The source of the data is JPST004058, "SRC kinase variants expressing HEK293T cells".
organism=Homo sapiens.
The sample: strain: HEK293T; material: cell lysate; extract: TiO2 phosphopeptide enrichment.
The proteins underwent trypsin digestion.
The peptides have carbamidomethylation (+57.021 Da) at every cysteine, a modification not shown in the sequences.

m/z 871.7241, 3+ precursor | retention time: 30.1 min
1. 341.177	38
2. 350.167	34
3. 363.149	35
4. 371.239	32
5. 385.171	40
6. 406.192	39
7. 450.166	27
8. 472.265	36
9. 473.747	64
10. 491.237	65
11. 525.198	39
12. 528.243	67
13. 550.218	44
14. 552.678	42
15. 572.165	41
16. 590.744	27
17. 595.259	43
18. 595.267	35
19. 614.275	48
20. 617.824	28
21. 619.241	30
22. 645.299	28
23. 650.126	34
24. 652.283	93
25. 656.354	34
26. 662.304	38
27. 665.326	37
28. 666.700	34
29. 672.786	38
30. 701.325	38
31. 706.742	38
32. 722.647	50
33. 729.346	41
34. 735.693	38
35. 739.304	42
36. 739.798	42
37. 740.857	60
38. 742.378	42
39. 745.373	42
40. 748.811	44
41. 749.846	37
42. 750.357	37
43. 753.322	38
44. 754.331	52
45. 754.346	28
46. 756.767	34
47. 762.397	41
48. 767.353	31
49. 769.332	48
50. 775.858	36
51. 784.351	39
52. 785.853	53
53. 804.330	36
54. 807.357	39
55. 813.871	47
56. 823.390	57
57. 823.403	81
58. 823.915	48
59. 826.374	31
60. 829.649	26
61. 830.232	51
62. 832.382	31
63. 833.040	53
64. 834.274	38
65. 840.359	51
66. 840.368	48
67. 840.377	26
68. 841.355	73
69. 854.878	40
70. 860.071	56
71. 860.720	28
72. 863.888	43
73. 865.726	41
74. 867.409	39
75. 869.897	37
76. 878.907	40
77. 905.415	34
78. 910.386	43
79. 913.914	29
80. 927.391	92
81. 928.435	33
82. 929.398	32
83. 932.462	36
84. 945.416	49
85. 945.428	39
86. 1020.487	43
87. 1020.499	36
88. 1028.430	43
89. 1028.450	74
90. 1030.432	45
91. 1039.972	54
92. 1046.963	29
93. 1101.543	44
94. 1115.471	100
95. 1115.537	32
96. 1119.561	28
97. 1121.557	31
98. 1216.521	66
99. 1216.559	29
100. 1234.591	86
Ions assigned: y3+ +PVR (371.24); y5+ +GS[Phospho] (595.26); y6+ +G (652.28); y7+ +T (753.32); y8+ +S (840.36); y9+ +S (927.39); y10+ +T (1028.45); y11+ +S (1115.47); y12+ +T (1216.52); b11+ (1020.49); b12+ +V (1119.56); b13+ +D (1234.59); y8-H3PO4+ (742.38); y14-NH3++ (739.30); b4-H2O+ (341.18); b7-H2O+ (614.28); b12-H2O+ (1101.54); b13-H2O+ (1216.56); precursor-H2O+++ (865.73); SSST internal (363.15)
Best match: VTGTEGSSSTLVDYTSTSSTGGS[Phospho]PVR
Probability: 0.90
Could also be: none found
Monoisotopic mass: 2612.1491 Da; Precursor mass error: +0.5 ppm; Intensity explained: 25%; Bonds covered: 12 of 25; Source protein: E3 ubiquitin-protein ligase RBBP6 (RBBP6, Q7Z6E9); Taxon: Homo sapiens; Observed mass: 2612.150 Da; Order taken from the database: V1-L11, G22-S23, P24-R26